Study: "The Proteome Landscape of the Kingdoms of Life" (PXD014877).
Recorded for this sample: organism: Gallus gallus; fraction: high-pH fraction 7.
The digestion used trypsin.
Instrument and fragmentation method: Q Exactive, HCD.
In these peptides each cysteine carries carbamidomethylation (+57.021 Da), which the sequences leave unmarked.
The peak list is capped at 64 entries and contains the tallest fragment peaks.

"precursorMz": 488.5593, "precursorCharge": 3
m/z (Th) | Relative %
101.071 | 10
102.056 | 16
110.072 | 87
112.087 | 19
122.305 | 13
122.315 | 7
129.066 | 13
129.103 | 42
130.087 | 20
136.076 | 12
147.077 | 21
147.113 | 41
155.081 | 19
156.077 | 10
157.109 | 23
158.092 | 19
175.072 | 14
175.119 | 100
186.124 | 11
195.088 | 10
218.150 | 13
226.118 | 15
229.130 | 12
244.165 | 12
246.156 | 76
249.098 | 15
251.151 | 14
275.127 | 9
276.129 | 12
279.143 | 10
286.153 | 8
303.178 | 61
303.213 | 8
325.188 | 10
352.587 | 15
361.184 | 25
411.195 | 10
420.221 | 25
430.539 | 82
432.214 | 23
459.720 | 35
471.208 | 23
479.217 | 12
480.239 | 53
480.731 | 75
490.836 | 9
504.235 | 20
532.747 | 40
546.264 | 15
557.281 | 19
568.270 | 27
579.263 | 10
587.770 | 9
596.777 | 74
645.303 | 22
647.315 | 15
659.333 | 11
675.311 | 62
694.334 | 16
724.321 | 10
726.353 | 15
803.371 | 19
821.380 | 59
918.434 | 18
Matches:
#1 SSPGAGPSEHHSASR (prob. 99%)
Calculated monoisotopic mass: 1462.6549 Da; Source protein: [histone H3]-dimethyl-L-lysine(36) demethylase (KDM2A, A0A1D5NW01); Position in protein: 849-863; Protein's organism: Gallus gallus; Observed mass: 1462.656 Da
Labelled peaks:
102.056 imm. E
110.072 imm. H
112.087 imm. R-NH3
147.077 a2
157.109 y1-H2O
158.092 y1-NH3
175.072 b2
175.119 y1
226.118 internal-PGA
279.143 y5++
420.221 y4
430.539 y13+++
504.235 y9++
532.747 y10++
557.281 y5
568.270 y11++
587.770 y12-H2O++
596.777 y12++
645.303 y13++
694.334 y6